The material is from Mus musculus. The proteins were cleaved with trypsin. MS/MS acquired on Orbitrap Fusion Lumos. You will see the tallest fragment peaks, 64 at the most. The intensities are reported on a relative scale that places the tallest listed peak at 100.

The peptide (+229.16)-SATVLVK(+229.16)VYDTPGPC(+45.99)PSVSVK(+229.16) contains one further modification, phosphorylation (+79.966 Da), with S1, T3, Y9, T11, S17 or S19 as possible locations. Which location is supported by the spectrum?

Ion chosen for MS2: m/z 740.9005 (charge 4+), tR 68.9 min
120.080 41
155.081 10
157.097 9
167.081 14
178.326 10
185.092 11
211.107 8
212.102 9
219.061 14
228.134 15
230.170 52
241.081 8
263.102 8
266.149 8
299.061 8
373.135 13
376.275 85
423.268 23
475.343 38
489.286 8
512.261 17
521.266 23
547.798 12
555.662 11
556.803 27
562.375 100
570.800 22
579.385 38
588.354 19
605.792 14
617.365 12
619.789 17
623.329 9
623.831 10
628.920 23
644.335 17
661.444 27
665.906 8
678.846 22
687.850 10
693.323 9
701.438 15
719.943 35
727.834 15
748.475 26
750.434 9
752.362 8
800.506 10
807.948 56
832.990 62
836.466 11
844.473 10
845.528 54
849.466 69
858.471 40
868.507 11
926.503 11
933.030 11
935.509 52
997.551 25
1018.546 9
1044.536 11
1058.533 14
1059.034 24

Ion(s) b9++ at 750.434 and b10++ at 807.948: match for Y9, no match for T11. Y9 accounts for b7++ at 579.385, b4+ at 588.354 and b8++ at 628.920, which T3 cannot do. The fragment evidence, b7++ at 579.385, b4+ at 588.354 and b8++ at 628.920, agrees with Y9 but not with S1. Answer: Y9 ((+229.16)-SATVLVK(+229.16)VY(+79.97)DTPGPC(+45.99)PSVSVK(+229.16)).

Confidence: almost certain
Interpreted peaks: 562.38 is y3+; 376.28 is y1+; 849.47 is b11-H2O++; 807.95 is b10++; 845.53 is y6+; 230.17 is tag ion; 935.51 is b13++; 858.47 is b11++; 579.39 is b7++; 475.34 is y2+; 661.44 is y4+; 748.48 is y5+; 1059.03 is b15++ iso1; 423.27 is y6++; 628.92 is b8++; 588.35 is b4+; 701.44 is b5+; 167.08 is internal PS-H2O; 1058.53 is b15++; 185.09 is internal PS; 926.50 is b13-H2O++; 155.08 is internal PG; 800.51 is b6+; 623.83 is y10++ iso1; 623.33 is y10++; 157.10 is internal PS-CO; 750.43 is b9++; 489.29 is b3+